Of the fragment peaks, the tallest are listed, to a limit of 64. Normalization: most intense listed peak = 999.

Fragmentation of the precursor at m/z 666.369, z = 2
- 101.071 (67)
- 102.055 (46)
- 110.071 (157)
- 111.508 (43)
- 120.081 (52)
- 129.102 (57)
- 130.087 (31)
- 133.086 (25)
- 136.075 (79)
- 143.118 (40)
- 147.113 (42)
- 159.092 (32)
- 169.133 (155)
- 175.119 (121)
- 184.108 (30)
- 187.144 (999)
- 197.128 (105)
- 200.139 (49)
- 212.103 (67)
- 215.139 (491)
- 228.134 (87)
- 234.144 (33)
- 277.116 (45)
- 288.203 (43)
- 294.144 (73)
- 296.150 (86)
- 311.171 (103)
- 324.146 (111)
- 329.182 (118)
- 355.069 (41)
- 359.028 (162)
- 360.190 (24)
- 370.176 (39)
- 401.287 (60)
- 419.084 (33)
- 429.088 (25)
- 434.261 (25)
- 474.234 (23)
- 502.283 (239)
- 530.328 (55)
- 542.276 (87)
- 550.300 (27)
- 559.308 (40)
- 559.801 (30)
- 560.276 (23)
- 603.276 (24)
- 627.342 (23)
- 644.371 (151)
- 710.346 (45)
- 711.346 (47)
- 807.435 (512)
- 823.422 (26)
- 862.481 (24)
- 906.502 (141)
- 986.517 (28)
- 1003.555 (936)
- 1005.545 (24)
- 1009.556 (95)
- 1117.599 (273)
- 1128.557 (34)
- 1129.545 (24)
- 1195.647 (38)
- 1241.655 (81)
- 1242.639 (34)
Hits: {"TLNPVYNEILR": "99%"}
Elemental formula: C60H98N16O18 | Bond coverage: 9 of 10 | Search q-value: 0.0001 | Protein: Synaptotagmin-like protein 2 (Sytl2, Q99N50) | Protein positions: 707-717 | Species: Mus musculus | Neutral mass: 1330.723 Da | Stretches of unproven order: T1-L2
What each peak is:
E immonium: 102.055
Y immonium: 136.075
y1: 175.119
NP-CO internal: 184.108
a2: 187.144
b2-H2O: 197.128
LN-CO internal: 200.139
NP internal: 212.103
b2: 215.139
LN internal: 228.134
y2: 288.203
b3-H2O: 311.171
b3: 329.182
PVY internal: 360.190
y3: 401.287
NPVY internal: 474.234
y8^2: 502.283
y4: 530.328
y9-H2O^2: 550.300
y9^2: 559.308
PVYNE internal: 603.276
y5-NH3: 627.342
y5: 644.371
y6: 807.435
y7: 906.502
y8: 1003.555
y9: 1117.599

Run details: Taxon: Mus musculus. Conditions of this sample: strain: B16F10; material: cells; genotype: stable expression of TurboID-MFN2; extract: streptavidin pull-down of biotinylated proteins. The protease used was trypsin. Mass spectrometer: Q Exactive. Fragmentation method: HCD.